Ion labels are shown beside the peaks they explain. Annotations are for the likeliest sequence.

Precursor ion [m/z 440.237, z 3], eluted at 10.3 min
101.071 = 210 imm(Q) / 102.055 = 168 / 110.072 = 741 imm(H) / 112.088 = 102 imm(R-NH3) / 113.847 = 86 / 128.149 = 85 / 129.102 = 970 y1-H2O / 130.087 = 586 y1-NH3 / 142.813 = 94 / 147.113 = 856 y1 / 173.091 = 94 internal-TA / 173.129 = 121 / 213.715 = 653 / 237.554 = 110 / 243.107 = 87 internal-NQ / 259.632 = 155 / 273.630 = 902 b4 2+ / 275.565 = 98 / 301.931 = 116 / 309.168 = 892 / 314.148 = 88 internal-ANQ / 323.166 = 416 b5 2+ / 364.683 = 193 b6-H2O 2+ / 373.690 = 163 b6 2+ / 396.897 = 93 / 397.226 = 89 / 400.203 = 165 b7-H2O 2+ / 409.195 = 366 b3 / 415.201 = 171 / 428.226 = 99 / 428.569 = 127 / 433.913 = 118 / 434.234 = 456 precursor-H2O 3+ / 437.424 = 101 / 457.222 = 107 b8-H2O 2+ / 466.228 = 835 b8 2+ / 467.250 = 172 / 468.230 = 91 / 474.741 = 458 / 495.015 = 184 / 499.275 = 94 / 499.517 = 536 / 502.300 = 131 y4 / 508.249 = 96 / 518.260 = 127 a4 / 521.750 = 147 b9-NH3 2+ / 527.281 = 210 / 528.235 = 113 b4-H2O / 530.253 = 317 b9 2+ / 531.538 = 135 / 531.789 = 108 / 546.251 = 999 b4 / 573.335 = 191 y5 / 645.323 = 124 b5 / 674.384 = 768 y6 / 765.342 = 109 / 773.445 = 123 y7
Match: HRDHVTANQLK, 99%
Formula: C55H91N21O17; Species: Mus musculus; Residues the ladder does not order: H1-D3

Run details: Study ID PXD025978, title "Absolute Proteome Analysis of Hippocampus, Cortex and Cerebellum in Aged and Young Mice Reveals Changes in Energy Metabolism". Organism of origin: Mus musculus. Sample details: strain: C57BL/10J; extract: SDS lysate, MED FASP LysC and trypsin digest. For digestion, trypsin was used. Spectra were recorded on Q Exactive HF using HCD fragmentation.